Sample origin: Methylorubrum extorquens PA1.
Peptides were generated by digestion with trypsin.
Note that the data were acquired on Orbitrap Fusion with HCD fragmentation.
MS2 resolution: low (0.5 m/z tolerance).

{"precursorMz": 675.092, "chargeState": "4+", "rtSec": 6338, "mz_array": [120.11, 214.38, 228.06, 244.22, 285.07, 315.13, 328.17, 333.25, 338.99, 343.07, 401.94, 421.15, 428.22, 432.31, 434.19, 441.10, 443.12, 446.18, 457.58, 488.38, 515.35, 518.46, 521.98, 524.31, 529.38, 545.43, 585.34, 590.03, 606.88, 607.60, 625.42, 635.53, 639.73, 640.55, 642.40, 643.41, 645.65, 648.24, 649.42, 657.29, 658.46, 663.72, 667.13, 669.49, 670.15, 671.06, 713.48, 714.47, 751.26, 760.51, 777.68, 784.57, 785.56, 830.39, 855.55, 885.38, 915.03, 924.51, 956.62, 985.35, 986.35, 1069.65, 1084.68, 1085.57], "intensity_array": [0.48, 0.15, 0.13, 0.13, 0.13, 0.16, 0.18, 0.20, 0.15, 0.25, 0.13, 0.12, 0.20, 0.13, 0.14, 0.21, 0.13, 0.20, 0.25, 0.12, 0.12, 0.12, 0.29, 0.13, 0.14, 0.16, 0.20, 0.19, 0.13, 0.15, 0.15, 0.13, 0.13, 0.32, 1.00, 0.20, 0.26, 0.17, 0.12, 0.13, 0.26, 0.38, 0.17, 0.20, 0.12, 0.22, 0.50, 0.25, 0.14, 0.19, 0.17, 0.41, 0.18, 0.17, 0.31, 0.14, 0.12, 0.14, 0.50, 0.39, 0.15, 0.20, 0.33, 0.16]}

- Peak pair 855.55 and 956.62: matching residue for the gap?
  A difference of 101.07 is observed; it matches threonine (T), residue mass 101.05.

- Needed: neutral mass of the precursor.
  In daltons, 2696.339, from (m/z − 1.00728) × 4.

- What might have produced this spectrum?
  1. AGVSPDDVDEVIFGQVLTAAAGQNPAR - 99%

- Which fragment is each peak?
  {"y5": 585.34, "y7 +AG": 713.48, "y8 +A": 784.57, "y9 +A": 855.55, "y10 +T": 956.62, "y11 +L": 1069.65, "y15²⁺": 751.26, "b11": 1084.68, "y6-NH3": 625.42, "y6 or b7": 642.40, "imm(F)": 120.11, "y7 isotope": 714.47, "y8 isotope": 785.56, "b11 isotope": 1085.57}